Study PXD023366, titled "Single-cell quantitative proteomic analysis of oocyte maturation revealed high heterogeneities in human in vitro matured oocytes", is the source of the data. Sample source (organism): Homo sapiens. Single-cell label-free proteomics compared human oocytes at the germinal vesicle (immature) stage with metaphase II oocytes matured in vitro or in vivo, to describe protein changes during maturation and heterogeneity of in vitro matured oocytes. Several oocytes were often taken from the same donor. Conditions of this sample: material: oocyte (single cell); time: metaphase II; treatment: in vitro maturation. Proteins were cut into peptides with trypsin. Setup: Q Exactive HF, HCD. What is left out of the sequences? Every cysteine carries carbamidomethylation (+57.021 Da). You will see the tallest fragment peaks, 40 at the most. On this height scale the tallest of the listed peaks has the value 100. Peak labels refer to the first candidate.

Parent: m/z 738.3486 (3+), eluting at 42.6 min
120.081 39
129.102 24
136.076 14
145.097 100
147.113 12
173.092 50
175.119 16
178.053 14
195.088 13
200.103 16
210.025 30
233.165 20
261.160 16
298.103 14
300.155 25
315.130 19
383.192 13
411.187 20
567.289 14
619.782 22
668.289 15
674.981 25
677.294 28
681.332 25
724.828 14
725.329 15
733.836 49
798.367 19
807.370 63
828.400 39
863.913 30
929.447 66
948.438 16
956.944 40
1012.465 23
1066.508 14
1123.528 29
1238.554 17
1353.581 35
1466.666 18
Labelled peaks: y1 +R (175.119), y4 +YQT (567.289), y5 +N (681.332), y6 +F (828.400), y7 +T (929.447), y8 +H (1066.508), y9 +G (1123.528), y10 +D (1238.554), y10^2 (619.782), y11 +D (1353.581), y11^2 (677.294), y12 +L (1466.666), y12^2 (733.836), y13^2 +F (807.370), y14^2 +L (863.913), y16^2 +GE (956.944), b2 +TA (173.092), y11-H2O^2 (668.289), y12-H2O^2 (724.828), y12-NH3^2 (725.329), y13-H2O^2 (798.367), y16-NH3^2 (948.438), y17-NH3^2 (1012.465), a2 (145.097), internal GH (195.088), internal AQ (200.103), internal LF-CO (233.165), internal LF (261.160), internal GEL (300.155), internal QGE (315.130), imm F (120.081), imm Y (136.076)
Candidate peptides: {"TAQGELFLDDGHTFNYQTR": "99%"}
Modified residues: none | Molecular formula: C97H141N27O33 | Theoretical neutral mass: 2212.0185 Da | Precursor mass error: +2.5 ppm | Explained intensity: 86% | Cleavages seen: 14 of 18 | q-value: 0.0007 | Protein's organism: Homo sapiens | Observed mass: 2212.024 Da | Peptide ends: one end was not made by the enzyme